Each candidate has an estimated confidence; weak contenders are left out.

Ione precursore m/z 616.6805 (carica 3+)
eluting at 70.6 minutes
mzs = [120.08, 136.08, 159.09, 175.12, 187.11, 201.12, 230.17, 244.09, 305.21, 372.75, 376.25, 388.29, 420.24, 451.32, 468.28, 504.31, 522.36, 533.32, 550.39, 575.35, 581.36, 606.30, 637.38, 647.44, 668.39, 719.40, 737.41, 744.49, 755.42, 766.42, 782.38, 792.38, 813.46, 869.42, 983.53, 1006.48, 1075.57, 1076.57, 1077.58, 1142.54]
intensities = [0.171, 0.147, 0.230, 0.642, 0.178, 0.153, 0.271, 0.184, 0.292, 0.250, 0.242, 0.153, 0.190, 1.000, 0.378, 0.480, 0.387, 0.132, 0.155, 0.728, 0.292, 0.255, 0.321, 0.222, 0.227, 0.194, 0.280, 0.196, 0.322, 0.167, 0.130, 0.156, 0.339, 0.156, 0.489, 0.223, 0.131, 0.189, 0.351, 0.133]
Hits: {"(+304.21)-YLSSLDVEDAK(+304.21)": "99%"}
Modifications: a TMTpro tag on the N-terminus and a TMTpro tag on K11; Molecular formula: C70[13C]14H136N14[15N]4O27; Calculated monoisotopic mass: 1847.0173 Da; Precursor mass error: +1.3 ppm; Stretches of unproven order: L5-D6
Fragment assignments: {"imm. Y": 136.08, "tag ion": 305.21, "y1": 451.32, "b1": 468.28, "y2": 522.36, "b2": 581.36, "y3": 637.38, "b3": 668.39, "b4-H2O": 737.41, "b4": 755.42, "y4": 766.42, "b6": 983.53, "y7-NH3": 1076.57}
Likely interfering peptide: (+304.21)-DGEWVDVPPVK(+304.21), charge 3, m/z 617.01; its peaks: y2 550.39, b3 606.30, y3 647.44, y4 744.49, b4 792.38, b6 1006.48

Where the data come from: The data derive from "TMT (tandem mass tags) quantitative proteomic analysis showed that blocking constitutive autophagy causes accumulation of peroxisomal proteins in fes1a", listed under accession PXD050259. Organism of origin: Arabidopsis thaliana. Sample details: material: seedlings; medium: MS solid medium. Protease: trypsin. MS instrument: Q Exactive HF | fragmentation: HCD.